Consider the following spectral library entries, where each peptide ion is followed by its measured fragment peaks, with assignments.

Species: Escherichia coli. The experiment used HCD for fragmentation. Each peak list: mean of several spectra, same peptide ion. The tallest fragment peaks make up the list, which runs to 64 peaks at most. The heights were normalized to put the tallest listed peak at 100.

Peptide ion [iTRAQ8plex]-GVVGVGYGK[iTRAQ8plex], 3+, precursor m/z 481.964
101.072 5
110.072 54
129.103 16 internal-VG-CO
130.087 4
136.076 100 immonium Y
139.087 12
141.094 7
141.103 8
143.101 13
143.110 4
145.101 14
145.110 9
147.109 12
149.117 12
153.109 25
157.098 15 internal-VG
159.105 5
160.088 3
161.111 7
162.095 6
163.099 11
163.112 8
165.118 6
166.102 21
175.120 9
187.092 6
193.098 29 internal-GY-CO
198.088 3
201.184 38
203.184 14
205.191 21
219.194 29
221.092 5 internal-GY
221.195 10
223.202 15
259.093 4
274.189 5
280.688 5
290.154 3
305.210 15 tag ion
309.198 5
323.222 10
362.231 43 b1
418.294 4
425.801 7
433.307 22 a2
436.253 6
440.280 7
451.317 26 y1
460.301 4
461.301 58 b2
508.338 48 y2
550.295 4
561.372 5
562.353 5
617.391 53 b4
633.331 6
651.342 6
671.404 7 y3
688.467 4 a5
716.460 6 b5
722.381 5
728.424 14 y4
773.482 12 b6
Estimated probability: 99%

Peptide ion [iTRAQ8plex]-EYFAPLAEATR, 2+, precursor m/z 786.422
102.055 14 immonium E
110.072 44
136.077 24 immonium Y
139.087 24
141.094 15
141.103 26
143.101 30
145.101 31
145.110 19
147.109 34
149.117 23
157.098 17
158.094 15 y1-NH3
161.112 20
162.096 15
163.099 22
163.112 26
165.119 19
166.103 38
175.120 99 y1
183.151 14
201.184 100
203.185 33
205.192 41
219.195 65
221.196 23
223.202 20
259.094 14
289.164 29
305.211 28 tag ion
323.223 29
347.206 26 y3
411.226 22 internal-PLAE
420.239 81
424.724 17
432.134 16
434.254 97 b1
451.319 21
458.311 54
548.374 15
569.324 17 a2
597.320 28 b2
606.320 24
670.398 17
704.313 17
719.403 20
744.388 33 b3
757.427 36 y7
815.428 29 b4
828.463 24 y8
855.475 36
904.480 18
975.530 37 y9
1138.593 55 y10
1154.640 55
1267.640 81
1269.661 81
1353.663 18
1355.681 14
1425.755 16
1427.755 15
1429.761 24
1430.743 15
1431.754 16
Estimated probability: 99%

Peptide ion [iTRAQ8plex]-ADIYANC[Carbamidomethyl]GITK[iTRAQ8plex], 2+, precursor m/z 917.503
129.103 4
136.076 9 immonium Y
139.087 11
141.094 11
141.103 6
143.100 17
143.110 7
145.101 21
145.110 8
147.109 18
149.117 13
157.098 5
159.104 6
160.088 4
161.111 6
162.095 5
163.099 7
163.111 8
165.118 5
166.102 17
175.120 6
188.111 5
201.183 51
203.184 20
205.191 21
219.194 33
221.195 15
223.202 13
304.225 6
305.209 19 tag ion
334.181 7
348.253 5 a1
376.247 39 b1
451.317 29 y1
490.280 5
491.275 100 b2
552.364 21 y2
576.362 6 a3
604.360 31 b3
722.472 6 y4
739.429 7 a4
767.421 21 b4
838.459 13 b5
882.495 5 y5
952.505 10 b6
953.495 5 b6 isotope
996.528 4 y6
1067.588 7 y7
1068.570 5
1112.528 3 b7
1113.515 4 b7 isotope
1169.552 12 b8
1230.647 7 y8
1282.647 7 b9
1283.628 4
1343.713 5 y9
1383.676 4 b10
1458.745 4 y10
1459.761 6 y10 isotope
1512.768 4
1529.797 18
1532.763 4
1615.789 4
1691.854 4
Estimated probability: 99%

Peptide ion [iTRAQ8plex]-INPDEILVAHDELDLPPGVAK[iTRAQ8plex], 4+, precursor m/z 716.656
101.072 22
102.055 22 immonium E
110.072 52 immonium H
127.087 14 internal-PG-CO
129.103 24 internal-GV-CO
136.076 59
139.087 20
141.093 13
141.102 17
143.100 21
145.100 28
145.110 15
147.109 24
149.117 20
155.082 74 internal-PG
157.098 11 internal-GV
160.088 9
161.111 9
163.111 12
165.118 8
166.102 25
197.128 8
199.108 18
201.184 57
203.184 21
205.191 22
213.088 14 internal-PD
219.194 61
221.195 19
223.201 21
226.155 35
227.103 30
229.120 10 internal-LD
252.135 18 internal-PPG
253.094 10 internal-HD
254.150 22 internal-PGV
305.210 39 tag ion
323.215 29
351.204 9 internal-PPGV
388.250 33 y5++
418.294 35 b1
436.779 100 y6++
451.316 86 y1
522.353 48 y2
532.339 33 b2
566.345 19
610.247 16
678.448 23 y4
681.286 17
744.419 10 b4
761.414 17 b11++
775.498 59 y5
825.937 21 b12++
847.442 14
873.454 15 b5
882.481 8 b13++
931.485 9 b14-NH3++
939.492 12
939.993 84 b14++
986.539 17 b6
996.533 13 b15++
1099.626 16 b7
1198.693 18 b8
1270.733 8
Estimated probability: 99%